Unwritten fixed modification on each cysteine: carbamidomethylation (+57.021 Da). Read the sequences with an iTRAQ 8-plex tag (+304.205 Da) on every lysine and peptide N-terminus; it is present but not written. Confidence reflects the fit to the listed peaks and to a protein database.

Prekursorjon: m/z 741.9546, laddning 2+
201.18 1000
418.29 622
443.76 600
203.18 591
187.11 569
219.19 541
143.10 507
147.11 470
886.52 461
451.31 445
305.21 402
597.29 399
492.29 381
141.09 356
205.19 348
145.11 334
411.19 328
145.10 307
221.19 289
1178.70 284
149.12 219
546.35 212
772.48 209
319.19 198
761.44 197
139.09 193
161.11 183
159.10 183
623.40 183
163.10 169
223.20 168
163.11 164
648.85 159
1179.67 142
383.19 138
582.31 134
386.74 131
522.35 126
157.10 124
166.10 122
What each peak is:
ion	m/z
tag ion	305.21
b1	418.29
y1	451.31
y2	522.35
b2	546.35
y3	623.40
b4	761.44
Plausible peptides:
1. IQSQVTAK | highly likely, 90%
Chemical formula: C51[13C]14H115N17[15N]2O19; Error: -5.4 ppm; Matched intensity: 17%; From protein: Zinc-ribbon domain-containing protein (MAE_54080, B0JGG4); Taxon: Microcystis aeruginosa; Neutral mass: 1481.895 Da

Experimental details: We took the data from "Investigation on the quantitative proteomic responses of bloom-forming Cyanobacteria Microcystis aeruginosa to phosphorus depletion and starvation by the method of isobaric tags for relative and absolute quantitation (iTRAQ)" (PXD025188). Sample species: Microcystis aeruginosa. Cells ground in liquid nitrogen, TCA/acetone precipitation, SDT lysis, FASP trypsin digestion, 8-plex iTRAQ labelling, pooled, SCX fractionation into 15 fractions, C18 nanoLC-MS/MS (60 min) on Q Exactive, positive mode, top-10 HCD. The sample: strain: FACHB-905; material: cells; medium: BG-11 with varied phosphorus; time: 7 days; mixed conditions: phosphorus 5.4 mg/L (2 replicates), 0.054 mg/L (3 replicates), 0 mg/L (3 replicates); fraction: SCX fraction 8. Peptides were generated by digestion with trypsin. Mass spectrometer Q Exactive HF, fragmentation HCD.